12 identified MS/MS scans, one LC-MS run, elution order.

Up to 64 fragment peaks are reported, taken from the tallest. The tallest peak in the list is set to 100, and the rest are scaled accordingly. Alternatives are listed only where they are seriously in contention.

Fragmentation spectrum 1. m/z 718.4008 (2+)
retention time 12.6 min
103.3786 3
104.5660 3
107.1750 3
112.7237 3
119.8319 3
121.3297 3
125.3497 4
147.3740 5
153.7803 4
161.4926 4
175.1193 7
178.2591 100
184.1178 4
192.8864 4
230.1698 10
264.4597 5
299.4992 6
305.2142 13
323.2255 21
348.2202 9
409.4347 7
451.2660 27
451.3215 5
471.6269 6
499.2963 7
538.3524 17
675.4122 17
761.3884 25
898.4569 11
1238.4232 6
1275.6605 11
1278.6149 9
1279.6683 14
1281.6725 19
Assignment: (+304.21)-GHFDHSK(+304.21)
Probability correct: 95%
Other candidates: none found
Protein: Surfeit locus protein 1 (Surf1, P09925)
Location: 131-137
Measured neutral mass: 1434.787 Da
Residues whose order the peaks leave open: G1-H2, F3-D4
Annotation: 451.3215 is y1, 538.3524 is y2, 675.4122 is y3, 499.2963 is b2, 761.3884 is b4, 898.4569 is b5, 305.2142 is cleaved tag

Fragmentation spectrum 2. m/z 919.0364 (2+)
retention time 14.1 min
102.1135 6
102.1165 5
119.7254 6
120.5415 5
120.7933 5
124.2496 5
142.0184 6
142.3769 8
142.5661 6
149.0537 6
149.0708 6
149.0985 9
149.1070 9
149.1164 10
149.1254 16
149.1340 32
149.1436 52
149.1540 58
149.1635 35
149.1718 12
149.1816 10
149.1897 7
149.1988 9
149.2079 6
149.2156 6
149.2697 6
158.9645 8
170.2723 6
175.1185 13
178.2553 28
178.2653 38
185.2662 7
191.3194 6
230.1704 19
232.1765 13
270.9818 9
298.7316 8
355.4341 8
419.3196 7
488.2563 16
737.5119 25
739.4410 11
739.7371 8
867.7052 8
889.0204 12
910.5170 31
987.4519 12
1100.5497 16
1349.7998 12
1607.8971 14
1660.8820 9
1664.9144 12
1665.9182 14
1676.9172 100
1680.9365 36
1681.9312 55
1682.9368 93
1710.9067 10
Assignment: (+304.21)-K(+304.21)IQNQEQQGR
Probability correct: 90%
Other candidates: none found
Protein: Titin (Ttn, A2ASS6)
Location: 35157-35166
Measured neutral mass: 1836.058 Da
Residues whose order the peaks leave open: Q3-E6, Q8-G9
Annotation: 175.1185 is y1, 488.2563 is y4, 987.4519 is y8, 1100.5497 is y9, 737.5119 is b1, 1349.7998 is b6, 739.4410 is b7++, 910.5170 is precursor-NH3++

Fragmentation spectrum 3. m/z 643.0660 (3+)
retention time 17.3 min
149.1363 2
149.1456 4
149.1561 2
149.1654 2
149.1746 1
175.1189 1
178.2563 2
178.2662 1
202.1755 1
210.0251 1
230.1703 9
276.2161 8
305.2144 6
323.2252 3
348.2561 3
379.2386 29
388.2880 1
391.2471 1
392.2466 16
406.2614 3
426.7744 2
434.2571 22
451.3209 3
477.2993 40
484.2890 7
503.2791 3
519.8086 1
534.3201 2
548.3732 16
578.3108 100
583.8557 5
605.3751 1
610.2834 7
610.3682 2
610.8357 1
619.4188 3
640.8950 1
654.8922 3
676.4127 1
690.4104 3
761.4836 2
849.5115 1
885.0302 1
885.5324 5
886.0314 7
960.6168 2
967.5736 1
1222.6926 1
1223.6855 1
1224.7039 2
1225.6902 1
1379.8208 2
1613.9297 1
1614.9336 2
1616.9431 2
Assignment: (+304.21)-K(+304.21)LNESQAPK(+304.21)
Probability correct: 90%
Other candidates: none found
Protein: Immunoglobulin G-binding protein A (spa, P38507)
Measured neutral mass: 1926.176 Da
Residues whose order the peaks leave open: K1-Q6
Annotation: 451.3209 is y1, 548.3732 is y2, 654.8922 is b6++, 1379.8208 is b7, 690.4104 is b7++, 305.2144 is cleaved tag

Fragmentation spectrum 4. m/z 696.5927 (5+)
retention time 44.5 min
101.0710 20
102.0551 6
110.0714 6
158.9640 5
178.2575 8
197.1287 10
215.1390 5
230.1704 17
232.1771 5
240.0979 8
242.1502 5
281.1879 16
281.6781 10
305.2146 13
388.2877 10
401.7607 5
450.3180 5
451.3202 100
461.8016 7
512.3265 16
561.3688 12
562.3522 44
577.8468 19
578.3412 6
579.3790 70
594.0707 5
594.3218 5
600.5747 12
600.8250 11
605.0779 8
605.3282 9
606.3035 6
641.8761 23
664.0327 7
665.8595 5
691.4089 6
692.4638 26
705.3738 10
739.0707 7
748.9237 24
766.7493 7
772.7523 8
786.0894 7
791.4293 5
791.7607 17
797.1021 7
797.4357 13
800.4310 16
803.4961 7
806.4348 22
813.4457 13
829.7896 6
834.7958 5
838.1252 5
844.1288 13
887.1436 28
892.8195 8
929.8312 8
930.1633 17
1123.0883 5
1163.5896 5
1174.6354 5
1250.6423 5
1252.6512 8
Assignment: (+304.21)-GK(+304.21)QTMQVDEHARPQTTLEQLQK(+304.21)
Probability correct: 99%
Other candidates: none found
Protein: 3-ketoacyl-CoA thiolase, mitochondrial (Acaa2, Q8BWT1)
Location: 213-234
Measured neutral mass: 3477.927 Da
Residues whose order the peaks leave open: G1-Q3, H10-R12, P13-Q14
Annotation: 451.3202 is y1, 579.3790 is y2, 692.4638 is y3, 461.8016 is b3++, 512.3265 is b4++, 577.8468 is b5++, 641.8761 is b6++, 691.4089 is b7++, 748.9237 is b8++, 813.4457 is b9++, 664.0327 is b12+++, 739.0707 is b14+++, 772.7523 is b15+++, 806.4348 is b16+++, 844.1288 is b17+++, 887.1436 is b18+++, 929.8312 is b19+++, 561.3688 is y2-H2O, 562.3522 is y2-NH3, 281.6781 is y2-NH3++, 803.4961 is y4-NH3, 197.1287 is internal-TL-H2O, 215.1390 is internal-TL, 242.1502 is internal-QL, 101.0710 is Imm-Q, 102.0551 is Imm-E, 110.0714 is Imm-H, 305.2146 is cleaved tag, 930.1633 is b19+++ 13C

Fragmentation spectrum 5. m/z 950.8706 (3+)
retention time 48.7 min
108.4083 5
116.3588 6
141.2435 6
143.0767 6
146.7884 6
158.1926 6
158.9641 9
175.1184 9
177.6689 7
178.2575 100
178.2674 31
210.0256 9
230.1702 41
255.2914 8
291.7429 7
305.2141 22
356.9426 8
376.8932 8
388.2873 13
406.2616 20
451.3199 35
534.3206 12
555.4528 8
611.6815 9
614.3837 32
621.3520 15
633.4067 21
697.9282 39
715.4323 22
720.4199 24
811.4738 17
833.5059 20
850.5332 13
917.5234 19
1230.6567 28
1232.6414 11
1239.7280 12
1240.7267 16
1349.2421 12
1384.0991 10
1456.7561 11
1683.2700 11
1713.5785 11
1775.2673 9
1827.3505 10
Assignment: (+304.21)-TQSVLK(+304.21)EPEPTDTTTYK(+304.21)
Probability correct: 99%
Other candidates: none found
Protein: NADH dehydrogenase [ubiquinone] flavoprotein 3, mitochondrial (Ndufv3, Q8BK30)
Location: 52-68
Measured neutral mass: 2849.590 Da
Residues whose order the peaks leave open: P8-E9, P10-D12
Annotation: 451.3199 is y1, 614.3837 is y2, 715.4323 is y3, 917.5234 is y5, 1230.6567 is y8, 1456.7561 is y10, 406.2616 is b1, 534.3206 is b2, 621.3520 is b3, 720.4199 is b4, 833.5059 is b5, 633.4067 is b6++, 697.9282 is b7++, 305.2141 is cleaved tag

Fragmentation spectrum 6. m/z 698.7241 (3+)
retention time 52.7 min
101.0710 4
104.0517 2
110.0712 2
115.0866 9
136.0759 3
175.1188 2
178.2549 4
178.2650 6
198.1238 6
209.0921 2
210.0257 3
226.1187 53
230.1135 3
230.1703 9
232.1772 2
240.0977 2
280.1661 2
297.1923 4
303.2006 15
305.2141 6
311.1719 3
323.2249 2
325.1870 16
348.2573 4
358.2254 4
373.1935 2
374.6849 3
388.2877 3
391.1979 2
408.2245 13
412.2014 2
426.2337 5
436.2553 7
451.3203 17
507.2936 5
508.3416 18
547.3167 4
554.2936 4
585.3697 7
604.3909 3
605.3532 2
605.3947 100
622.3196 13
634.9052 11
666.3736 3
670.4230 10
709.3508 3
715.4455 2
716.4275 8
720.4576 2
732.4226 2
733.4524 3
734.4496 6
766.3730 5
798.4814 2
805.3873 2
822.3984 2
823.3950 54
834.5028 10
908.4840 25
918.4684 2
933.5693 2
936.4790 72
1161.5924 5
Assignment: (+304.21)-MADSGGLPQVTQPGK(+304.21)
Probability correct: 99%
Other candidates: none found
Protein: Protein NDRG4 (Ndrg4, Q8BTG7)
Location: 260-274
Measured neutral mass: 2093.150 Da
Residues whose order the peaks leave open: P8-Q9
Annotation: 451.3203 is y1, 508.3416 is y2, 605.3947 is y3, 303.2006 is y3++, 733.4524 is y4, 834.5028 is y5, 933.5693 is y6, 436.2553 is b1, 507.2936 is b2, 622.3196 is b3, 709.3508 is b4, 766.3730 is b5, 823.3950 is b6, 936.4790 is b7, 1161.5924 is b9, 715.4455 is y4-H2O, 716.4275 is y4-NH3, 805.3873 is b6-H2O, 918.4684 is b7-H2O, 908.4840 is a7, 198.1238 is internal-PQ-CO, 226.1187 is internal-PQ, 230.1135 is internal-TQ, 325.1870 is internal-PQV, 426.2337 is internal-PQVT, 554.2936 is internal-PQVTQ, 101.0710 is Imm-Q, 104.0517 is Imm-M, 305.2141 is cleaved tag

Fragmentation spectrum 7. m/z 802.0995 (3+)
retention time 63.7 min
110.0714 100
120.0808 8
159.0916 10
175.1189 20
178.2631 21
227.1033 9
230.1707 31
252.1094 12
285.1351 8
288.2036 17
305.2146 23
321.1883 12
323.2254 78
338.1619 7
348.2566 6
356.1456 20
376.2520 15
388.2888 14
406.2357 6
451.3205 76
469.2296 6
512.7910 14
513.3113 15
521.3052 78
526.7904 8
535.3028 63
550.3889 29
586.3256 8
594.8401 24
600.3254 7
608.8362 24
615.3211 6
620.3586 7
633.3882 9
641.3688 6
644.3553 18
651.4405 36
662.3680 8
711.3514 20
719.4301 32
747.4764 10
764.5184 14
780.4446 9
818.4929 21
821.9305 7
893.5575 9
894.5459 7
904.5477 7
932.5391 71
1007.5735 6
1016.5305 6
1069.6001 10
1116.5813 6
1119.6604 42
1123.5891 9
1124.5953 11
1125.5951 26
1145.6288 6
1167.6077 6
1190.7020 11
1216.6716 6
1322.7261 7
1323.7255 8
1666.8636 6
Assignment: (+304.21)-AHQVVEDGYEFFAK(+304.21)R
Probability correct: 90%
Other candidates: none found
Measured neutral mass: 2403.277 Da
Residues whose order the peaks leave open: V4-K14
Annotation: 175.1189 is y1, 376.2520 is b1, 513.3113 is b2, 641.3688 is b3, 321.1883 is b3++, 348.2566 is a1, 110.0714 is Imm-H, 120.0808 is Imm-F, 305.2146 is cleaved tag
Likely also present: (+304.21)-VSLDVNHFAPEELTVK(+304.21), 3+, precursor 802.79. Ions: 451.3205 is y1, 550.3889 is y2, 651.4405 is y3, 719.4301 is b4, 764.5184 is y4, 818.4929 is b5, 893.5575 is y5, 932.5391 is b6, 1069.6001 is b7, 1119.6604 is y7, 1190.7020 is y8, 1216.6716 is b8

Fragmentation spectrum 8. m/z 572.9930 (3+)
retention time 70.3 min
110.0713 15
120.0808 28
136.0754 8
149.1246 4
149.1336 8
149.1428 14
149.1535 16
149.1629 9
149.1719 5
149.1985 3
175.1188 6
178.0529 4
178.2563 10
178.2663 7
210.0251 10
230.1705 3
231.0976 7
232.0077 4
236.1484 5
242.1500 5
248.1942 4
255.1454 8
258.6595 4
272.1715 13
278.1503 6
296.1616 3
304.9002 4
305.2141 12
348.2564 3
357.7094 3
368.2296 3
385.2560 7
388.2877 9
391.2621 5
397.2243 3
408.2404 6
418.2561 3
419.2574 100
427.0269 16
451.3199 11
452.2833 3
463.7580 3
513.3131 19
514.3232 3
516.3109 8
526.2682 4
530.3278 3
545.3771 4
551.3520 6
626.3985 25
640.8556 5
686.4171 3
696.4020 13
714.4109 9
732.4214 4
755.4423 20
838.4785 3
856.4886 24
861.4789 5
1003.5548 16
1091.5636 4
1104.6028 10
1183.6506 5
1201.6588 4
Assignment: (+304.21)-NPPTFTELQLPR
Probability correct: 99%
Other candidates: none found
Protein: 2',5'-phosphodiesterase 12 (Pde12, Q3TIU4)
Location: 159-170
Measured neutral mass: 1715.957 Da
Residues whose order the peaks leave open: none
Annotation: 175.1188 is y1, 272.1715 is y2, 385.2560 is y3, 513.3131 is y4, 626.3985 is y5, 755.4423 is y6, 856.4886 is y7, 1003.5548 is y8, 1104.6028 is y9, 1201.6588 is y10, 419.2574 is b1, 516.3109 is b2, 714.4109 is b4, 861.4789 is b5, 1091.5636 is b7, 255.1454 is y2-NH3, 368.2296 is y3-NH3, 838.4785 is y7-H2O, 1183.6506 is y10-H2O, 640.8556 is y11-H2O++, 696.4020 is b4-H2O, 391.2621 is a1, 686.4171 is a4, 231.0976 is internal-TE, 242.1500 is internal-LQ, 278.1503 is internal-PPT-H2O, 296.1616 is internal-PPT, 452.2833 is internal-LQLP, 120.0808 is Imm-F, 305.2141 is cleaved tag

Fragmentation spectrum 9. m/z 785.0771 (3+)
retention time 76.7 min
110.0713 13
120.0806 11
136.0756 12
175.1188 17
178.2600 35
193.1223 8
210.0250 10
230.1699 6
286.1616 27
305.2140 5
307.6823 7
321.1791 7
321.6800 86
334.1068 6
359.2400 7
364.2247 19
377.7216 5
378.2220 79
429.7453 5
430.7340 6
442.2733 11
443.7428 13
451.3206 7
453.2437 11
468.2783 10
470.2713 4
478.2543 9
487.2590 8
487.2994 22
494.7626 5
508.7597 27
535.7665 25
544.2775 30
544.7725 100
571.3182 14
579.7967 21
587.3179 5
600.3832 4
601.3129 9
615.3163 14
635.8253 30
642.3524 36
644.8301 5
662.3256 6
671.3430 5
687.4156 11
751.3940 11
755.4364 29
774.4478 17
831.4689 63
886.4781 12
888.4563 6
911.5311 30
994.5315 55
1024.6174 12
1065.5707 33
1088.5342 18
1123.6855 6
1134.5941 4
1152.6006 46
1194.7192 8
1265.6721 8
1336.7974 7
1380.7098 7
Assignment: (+304.21)-HEALMSDLSAYGSSIQALR
Probability correct: 99%
Other candidates: none found
Protein: Spectrin alpha chain, non-erythrocytic 1 (Sptan1, P16546)
Location: 932-950
Measured neutral mass: 2352.209 Da
Residues whose order the peaks leave open: A17-L18
Annotation: 175.1188 is y1, 359.2400 is y3, 487.2994 is y4, 600.3832 is y5, 687.4156 is y6, 774.4478 is y7, 831.4689 is y8, 994.5315 is y9, 1065.5707 is y10, 1152.6006 is y11, 1380.7098 is y13, 442.2733 is b1, 571.3182 is b2, 286.1616 is b2++, 642.3524 is b3, 321.6800 is b3++, 755.4364 is b4, 378.2220 is b4++, 886.4781 is b5, 443.7428 is b5++, 487.2590 is b6++, 1088.5342 is b7, 544.7725 is b7++, 601.3129 is b8++, 644.8301 is b9++, 470.2713 is y4-NH3, 1134.5941 is y11-H2O, 478.2543 is b6-H2O++, 535.7665 is b7-H2O++, 635.8253 is b9-H2O++, 671.3430 is b10-H2O++, 334.1068 is internal-MSD, 110.0713 is Imm-H, 136.0756 is Imm-Y, 305.2140 is cleaved tag

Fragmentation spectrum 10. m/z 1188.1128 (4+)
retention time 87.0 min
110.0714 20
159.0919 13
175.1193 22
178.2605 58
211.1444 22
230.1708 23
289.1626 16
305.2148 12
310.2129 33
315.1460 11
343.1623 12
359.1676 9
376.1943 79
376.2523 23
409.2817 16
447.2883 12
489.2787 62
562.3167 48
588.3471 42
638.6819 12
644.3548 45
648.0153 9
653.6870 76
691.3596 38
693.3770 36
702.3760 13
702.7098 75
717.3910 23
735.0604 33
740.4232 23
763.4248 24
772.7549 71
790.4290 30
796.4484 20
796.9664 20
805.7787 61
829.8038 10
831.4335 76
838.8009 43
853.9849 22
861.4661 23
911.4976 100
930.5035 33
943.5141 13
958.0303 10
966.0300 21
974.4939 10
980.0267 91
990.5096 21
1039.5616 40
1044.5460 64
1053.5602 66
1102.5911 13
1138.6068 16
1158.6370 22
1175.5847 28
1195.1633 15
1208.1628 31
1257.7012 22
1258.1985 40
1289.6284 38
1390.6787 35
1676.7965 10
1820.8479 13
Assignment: (+304.21)-AADEVAEGK(+304.21)LNDHFPLVVWQTGSGTQTNMNVNEVISNR
Probability correct: 99%
Other candidates: none found
Protein: Fumarate hydratase, mitochondrial (Fh, P97807)
Location: 120-157
Measured neutral mass: 4748.422 Da
Residues whose order the peaks leave open: G8-K9, W19-Q20, G22-S23, G24-Q26
Annotation: 175.1193 is y1, 289.1626 is y2, 376.1943 is y3, 489.2787 is y4, 588.3471 is y5, 717.3910 is y6, 831.4335 is y7, 930.5035 is y8, 1044.5460 is y9, 1175.5847 is y10, 1289.6284 is y11, 1390.6787 is y12, 1676.7965 is y15, 1820.8479 is y17, 376.2523 is b1, 447.2883 is b2, 562.3167 is b3, 691.3596 is b4, 790.4290 is b5, 861.4661 is b6, 990.5096 is b7, 740.4232 is b9++, 796.9664 is b10++, 853.9849 is b11++, 911.4976 is b12++, 980.0267 is b13++, 653.6870 is b13+++, 1053.5602 is b14++, 702.7098 is b14+++, 735.0604 is b15+++, 1158.6370 is b16++, 772.7549 is b16+++, 1208.1628 is b17++, 805.7787 is b17+++, 1257.7012 is b18++, 838.8009 is b18+++, 943.5141 is b20+++, 359.1676 is y3-NH3, 211.1444 is internal-PL, 310.2129 is internal-PLV, 315.1460 is internal-WQ, 343.1623 is internal-LND, 409.2817 is internal-PLVV, 110.0714 is Imm-H, 159.0919 is Imm-W, 305.2148 is cleaved tag, 1258.1985 is b18++ 13C

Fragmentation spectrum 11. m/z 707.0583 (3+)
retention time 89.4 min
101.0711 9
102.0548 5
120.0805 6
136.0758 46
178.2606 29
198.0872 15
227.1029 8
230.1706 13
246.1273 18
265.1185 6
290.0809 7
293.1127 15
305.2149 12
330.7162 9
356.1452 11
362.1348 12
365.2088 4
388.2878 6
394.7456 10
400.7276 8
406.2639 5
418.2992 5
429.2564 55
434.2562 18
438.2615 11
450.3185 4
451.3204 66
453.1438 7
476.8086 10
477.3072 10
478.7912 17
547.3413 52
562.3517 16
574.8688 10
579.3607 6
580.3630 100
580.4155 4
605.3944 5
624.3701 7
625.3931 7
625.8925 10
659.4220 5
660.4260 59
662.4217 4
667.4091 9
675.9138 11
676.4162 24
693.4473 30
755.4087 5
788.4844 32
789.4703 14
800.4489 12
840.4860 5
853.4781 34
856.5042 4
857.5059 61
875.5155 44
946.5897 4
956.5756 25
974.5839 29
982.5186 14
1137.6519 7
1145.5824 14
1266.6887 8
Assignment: (+304.21)-EILQSVYEC(+57.02)IEK(+304.21)
Probability correct: 99%
Other candidates: none found
Protein: Glycerol kinase (Gk, Q64516)
Location: 59-70
Measured neutral mass: 2118.153 Da
Residues whose order the peaks leave open: none
Annotation: 451.3204 is y1, 580.3630 is y2, 693.4473 is y3, 853.4781 is y4, 982.5186 is y5, 1145.5824 is y6, 434.2562 is b1, 547.3413 is b2, 660.4260 is b3, 788.4844 is b4, 875.5155 is b5, 974.5839 is b6, 1137.6519 is b7, 1266.6887 is b8, 562.3517 is y2-H2O, 676.4162 is y3-NH3, 857.5059 is b5-H2O, 956.5756 is b6-H2O, 406.2639 is a1, 946.5897 is a6, 265.1185 is internal-YE-CO, 290.0809 is internal-EC(+57.02), 293.1127 is internal-YE, 453.1438 is internal-YEC(+57.02), 101.0711 is Imm-Q, 102.0548 is Imm-E, 136.0758 is Imm-Y, 305.2149 is cleaved tag

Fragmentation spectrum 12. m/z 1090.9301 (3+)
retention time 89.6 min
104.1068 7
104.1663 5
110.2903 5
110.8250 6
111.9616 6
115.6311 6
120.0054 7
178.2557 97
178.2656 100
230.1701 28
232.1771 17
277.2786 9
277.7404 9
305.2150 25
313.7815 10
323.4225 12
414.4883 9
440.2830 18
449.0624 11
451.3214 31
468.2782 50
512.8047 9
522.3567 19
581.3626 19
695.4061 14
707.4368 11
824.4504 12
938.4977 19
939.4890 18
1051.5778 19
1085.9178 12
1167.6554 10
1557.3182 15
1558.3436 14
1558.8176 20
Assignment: (+304.21)-YINENLIINTDELGRDC(+57.02)LINAAK(+304.21)
Probability correct: 90%
Other candidates: none found
Protein: T-complex protein 1 subunit alpha (Tcp1, P11983)
Location: 131-153
Measured neutral mass: 3269.768 Da
Residues whose order the peaks leave open: I7-I19, N20-A21
Annotation: 451.3214 is y1, 522.3567 is y2, 707.4368 is y4, 468.2782 is b1, 581.3626 is b2, 695.4061 is b3, 824.4504 is b4, 938.4977 is b5, 1051.5778 is b6, 440.2830 is a1, 305.2150 is cleaved tag

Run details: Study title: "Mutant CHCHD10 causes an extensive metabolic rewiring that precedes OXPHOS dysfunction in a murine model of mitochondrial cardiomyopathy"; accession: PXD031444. This one is from Mus musculus. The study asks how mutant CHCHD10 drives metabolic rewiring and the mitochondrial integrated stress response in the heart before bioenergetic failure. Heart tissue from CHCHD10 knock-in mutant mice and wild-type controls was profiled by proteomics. Conditions of this sample: material: heart. The protein sample was treated with trypsin for digestion. The spectra come from Orbitrap Fusion Lumos, and fragmentation was by HCD.